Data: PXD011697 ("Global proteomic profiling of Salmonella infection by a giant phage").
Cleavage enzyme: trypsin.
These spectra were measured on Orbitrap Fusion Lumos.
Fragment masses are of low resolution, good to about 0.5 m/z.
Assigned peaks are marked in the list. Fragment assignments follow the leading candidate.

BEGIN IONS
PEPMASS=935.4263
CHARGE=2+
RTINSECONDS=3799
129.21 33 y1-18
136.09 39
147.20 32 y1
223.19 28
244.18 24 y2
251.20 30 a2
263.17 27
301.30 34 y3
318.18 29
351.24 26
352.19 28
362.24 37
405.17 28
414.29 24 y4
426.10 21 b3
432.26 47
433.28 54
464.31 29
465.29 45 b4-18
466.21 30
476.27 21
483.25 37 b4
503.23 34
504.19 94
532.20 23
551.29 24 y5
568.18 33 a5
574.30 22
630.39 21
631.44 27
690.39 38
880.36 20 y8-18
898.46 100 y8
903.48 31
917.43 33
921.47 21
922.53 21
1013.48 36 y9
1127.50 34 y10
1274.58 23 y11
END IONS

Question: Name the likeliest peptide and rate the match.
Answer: YDM[+15.9949]GLFNDPYSHLGPK (0.99)